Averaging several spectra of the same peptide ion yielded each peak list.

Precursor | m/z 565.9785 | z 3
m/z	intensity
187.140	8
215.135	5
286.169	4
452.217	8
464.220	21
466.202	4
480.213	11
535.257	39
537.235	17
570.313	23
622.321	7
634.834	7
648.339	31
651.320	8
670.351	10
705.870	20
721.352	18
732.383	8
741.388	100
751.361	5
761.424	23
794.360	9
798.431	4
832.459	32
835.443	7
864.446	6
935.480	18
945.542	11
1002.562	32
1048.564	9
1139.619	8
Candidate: TIAAAEHGIALLASMAR
Est. probability: 99%
Modified residues: none
Molecular formula: C73H126N22O22S
Calculated monoisotopic mass: 1694.9138 Da
Intensity explained: 82%
Residues the ladder does not order: T1-I2, S14-R17
Peaks accounted for:
m/z 741.39: y15^2+
m/z 535.26: y5
m/z 832.46: y8
m/z 1002.56: y10
m/z 648.34: y6
m/z 570.31: y11^2+
m/z 761.42: y7
m/z 464.22: y4
m/z 705.87: y14^2+
m/z 935.48: b10
m/z 945.54: y9
m/z 670.35: y13^2+
m/z 1048.56: b11
m/z 732.38: y15-H2O^2+
m/z 187.14: a2
m/z 1139.62: y11
m/z 634.83: y12^2+
m/z 864.45: b9
m/z 751.36: b8
m/z 215.14: b2
m/z 286.17: b3

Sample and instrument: Derived from Zea mays. The peptide ions were fragmented by CID.